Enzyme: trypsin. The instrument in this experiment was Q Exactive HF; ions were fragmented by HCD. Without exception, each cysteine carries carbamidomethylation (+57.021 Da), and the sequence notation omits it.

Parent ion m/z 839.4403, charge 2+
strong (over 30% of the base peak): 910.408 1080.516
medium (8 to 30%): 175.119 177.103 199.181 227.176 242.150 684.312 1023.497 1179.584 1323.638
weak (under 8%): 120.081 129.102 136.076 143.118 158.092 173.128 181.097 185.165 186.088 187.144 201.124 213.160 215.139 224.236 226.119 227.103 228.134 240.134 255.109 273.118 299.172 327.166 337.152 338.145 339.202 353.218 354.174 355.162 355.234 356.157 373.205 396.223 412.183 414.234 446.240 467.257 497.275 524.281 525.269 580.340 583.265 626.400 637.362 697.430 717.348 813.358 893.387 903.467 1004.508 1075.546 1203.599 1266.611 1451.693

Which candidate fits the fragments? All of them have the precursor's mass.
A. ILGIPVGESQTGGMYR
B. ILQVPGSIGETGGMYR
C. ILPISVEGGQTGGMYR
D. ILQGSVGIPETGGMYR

Final answer: D, ILQGSVGIPETGGMYR.

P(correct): 0.99
Peak labels: Imm-Y 136.076 | y(1)-NH3+ 158.092 | y(1)+ 175.119 | internal-QG 186.088 | a(2)+ 199.181 | internal-PE 227.103 | b(2)+ 227.176 | internal-LQ 242.150 | internal-QGS-H2O 255.109 | internal-QGS 273.118 | internal-LQG 299.172 | b(3)+ 355.234 | b(6)-H2O+ 580.340 | y(5)+ 583.265 | b(7)-H2O+ 637.362 | y(6)+ 684.312 | y(14)-H2O++ 717.348 | y(7)+ 813.358 | y(8)-NH3+ 893.387 | y(8)+ 910.408 | y(9)+ 1023.497 | y(10)+ 1080.516 | y(11)+ 1179.584 | y(12)+ 1266.611 | y(13)+ 1323.638 | y(14)+ 1451.693